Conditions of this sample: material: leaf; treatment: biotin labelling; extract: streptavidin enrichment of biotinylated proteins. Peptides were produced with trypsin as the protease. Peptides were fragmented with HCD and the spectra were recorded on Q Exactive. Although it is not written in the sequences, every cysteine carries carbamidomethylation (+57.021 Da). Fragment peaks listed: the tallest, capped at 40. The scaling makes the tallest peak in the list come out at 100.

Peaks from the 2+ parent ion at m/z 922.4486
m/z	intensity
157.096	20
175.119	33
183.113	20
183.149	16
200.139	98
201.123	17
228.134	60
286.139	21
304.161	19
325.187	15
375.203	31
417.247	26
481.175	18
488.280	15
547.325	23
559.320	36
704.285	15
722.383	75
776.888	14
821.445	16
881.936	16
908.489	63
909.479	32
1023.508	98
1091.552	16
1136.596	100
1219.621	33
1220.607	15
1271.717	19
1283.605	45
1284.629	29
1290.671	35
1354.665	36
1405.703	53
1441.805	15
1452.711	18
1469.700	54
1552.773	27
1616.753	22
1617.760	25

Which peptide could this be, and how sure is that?
#1 NLFDAM[Oxidation]LDSVYAALER (prob. 99%)

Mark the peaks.
175.119 y1
200.139 a2
228.134 b2
304.161 y2
375.203 b3
417.247 y3
481.175 internal FDAM[Oxidation]
488.280 y4
559.320 y5
722.383 y6
821.445 y7
908.489 y8
1023.508 y9
1136.596 y10
1290.671 y12-64
1354.665 y12
1405.703 y13-64
1469.700 y13
1616.753 y14
1617.760 y14 13C

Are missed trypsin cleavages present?
No missed sites.

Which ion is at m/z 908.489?
At m/z 908.489: y8, corresponding to the last 8 residues (SVYAALER), charge 1+.

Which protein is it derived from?
Glucan endo-1,3-beta-glucosidase, basic vacuolar isoform GGIB50 (P23546, Nicotiana tabacum), residues 246 to 261 (shared; other genes: 4).